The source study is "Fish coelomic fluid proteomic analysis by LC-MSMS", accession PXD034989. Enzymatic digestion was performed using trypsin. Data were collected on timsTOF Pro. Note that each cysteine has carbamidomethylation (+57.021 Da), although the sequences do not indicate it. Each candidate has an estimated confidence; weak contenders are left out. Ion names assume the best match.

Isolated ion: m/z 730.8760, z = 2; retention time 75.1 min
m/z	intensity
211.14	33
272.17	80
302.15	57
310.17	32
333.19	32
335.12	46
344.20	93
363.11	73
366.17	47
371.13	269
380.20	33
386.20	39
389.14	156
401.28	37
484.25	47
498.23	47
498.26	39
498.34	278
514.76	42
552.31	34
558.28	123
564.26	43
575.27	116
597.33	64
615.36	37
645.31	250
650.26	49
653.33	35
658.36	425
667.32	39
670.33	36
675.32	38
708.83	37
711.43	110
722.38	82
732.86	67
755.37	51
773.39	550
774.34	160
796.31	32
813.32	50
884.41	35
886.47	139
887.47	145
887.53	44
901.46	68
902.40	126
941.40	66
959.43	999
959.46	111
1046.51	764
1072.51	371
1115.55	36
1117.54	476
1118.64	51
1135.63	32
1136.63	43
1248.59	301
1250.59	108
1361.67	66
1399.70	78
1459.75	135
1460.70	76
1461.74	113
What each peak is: y3 at 401.28, y4 at 498.34, y5 at 658.36, y6 at 773.39, y7 at 886.47, y8 at 1046.51, y9 at 1117.54, y10 at 1248.59, y11 at 1361.67, b3 at 344.20, b5 at 575.27, y6-H2O at 755.37, y8-H2O^2 at 514.76, b6-H2O at 670.33, internal PL at 211.14, internal MAC at 363.11, internal CPLL at 484.25, y7 isotope at 887.47
Candidate: VLMACLDCPLLR
Reliability: 0.99
PTMs: only the fixed ones | Molecular formula: C62H109N17O17S3 | Mass error: +1.7 ppm | Cleavages seen: 9 of 11
Looks chimeric with: DSWIGQEFGMYK, 2+, precursor 730.83. Ions: y2 at 310.17, b3 at 389.14, y7 at 902.40, y8 at 959.43, y9 at 1072.51